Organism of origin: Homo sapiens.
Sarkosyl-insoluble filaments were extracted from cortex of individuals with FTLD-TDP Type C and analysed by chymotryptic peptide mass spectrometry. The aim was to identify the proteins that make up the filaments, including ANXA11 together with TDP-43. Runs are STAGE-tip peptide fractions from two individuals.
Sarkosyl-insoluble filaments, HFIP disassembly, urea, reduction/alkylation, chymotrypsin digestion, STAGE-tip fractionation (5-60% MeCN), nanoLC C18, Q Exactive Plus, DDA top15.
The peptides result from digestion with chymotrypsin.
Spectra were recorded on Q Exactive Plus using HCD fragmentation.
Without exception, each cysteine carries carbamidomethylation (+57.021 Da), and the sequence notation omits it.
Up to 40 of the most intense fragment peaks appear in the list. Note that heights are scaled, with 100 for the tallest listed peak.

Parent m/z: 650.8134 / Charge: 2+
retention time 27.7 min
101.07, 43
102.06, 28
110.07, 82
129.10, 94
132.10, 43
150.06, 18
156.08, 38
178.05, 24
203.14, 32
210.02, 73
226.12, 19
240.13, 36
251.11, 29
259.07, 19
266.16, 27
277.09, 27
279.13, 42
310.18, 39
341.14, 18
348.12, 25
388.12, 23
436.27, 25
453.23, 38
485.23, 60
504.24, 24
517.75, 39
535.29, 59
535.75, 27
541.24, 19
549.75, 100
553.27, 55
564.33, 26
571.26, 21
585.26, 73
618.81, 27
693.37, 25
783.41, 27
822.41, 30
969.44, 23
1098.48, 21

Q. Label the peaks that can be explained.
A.
y1+ +L	132.10
y2+ +A	203.14
b2+ +HK	266.16
b4+ +GI	436.27
b5+ +Q	564.33
b6+ +E	693.37
b7+ +E	822.41
b8+ +M(+15.99)	969.44
b8++	485.23
b9++ +E	549.75
b10++ +A	585.26
b9-NH3++	541.24
parent-CH4SO++	618.81
int M(+15.99)EA	348.12
immonium Q	101.07
immonium E	102.06
immonium H	110.07

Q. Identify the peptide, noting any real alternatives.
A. HKGIQEEM(+15.99)EAL
Assignment confidence: secure

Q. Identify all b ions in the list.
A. b2, b4, b5, b6, b7, b8, b9 and b10.

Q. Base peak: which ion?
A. Ion: b9++. m/z: 549.75. Corresponds to the first 9 residues (HKGIQEEME), charge 2+.

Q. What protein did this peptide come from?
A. Dihydropyrimidinase-related protein 2 (DPYSL2, Q16555), residues 145 to 155.